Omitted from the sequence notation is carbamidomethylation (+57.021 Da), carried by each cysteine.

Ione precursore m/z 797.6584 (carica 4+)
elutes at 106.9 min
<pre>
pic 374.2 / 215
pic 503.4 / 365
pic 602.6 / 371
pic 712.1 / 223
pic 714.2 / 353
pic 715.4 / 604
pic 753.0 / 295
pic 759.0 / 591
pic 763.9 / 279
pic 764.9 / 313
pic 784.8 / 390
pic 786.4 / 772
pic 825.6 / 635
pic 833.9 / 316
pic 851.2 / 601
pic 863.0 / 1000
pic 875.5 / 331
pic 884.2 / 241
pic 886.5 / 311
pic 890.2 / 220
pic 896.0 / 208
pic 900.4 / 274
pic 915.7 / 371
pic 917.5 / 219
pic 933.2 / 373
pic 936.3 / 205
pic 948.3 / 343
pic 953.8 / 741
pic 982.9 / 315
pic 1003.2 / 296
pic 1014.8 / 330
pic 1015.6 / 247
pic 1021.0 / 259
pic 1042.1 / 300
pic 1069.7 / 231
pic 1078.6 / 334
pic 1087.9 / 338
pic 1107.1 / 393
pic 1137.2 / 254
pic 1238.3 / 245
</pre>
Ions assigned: none made
Call: not identified
Precursor neutral mass: 3186.604 Da

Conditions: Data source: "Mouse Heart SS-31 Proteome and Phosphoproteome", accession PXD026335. The origin of the sample is Mus musculus. Sample conditions: material: heart; extract: phosphopeptide enrichment (Fe-IMAC); method: LTQ Orbitrap Velos, CID ion trap MS/MS. Protein digestion was performed with trypsin. Precursor fragmentation: CID. Expect fragment mass errors of up to 0.5 m/z.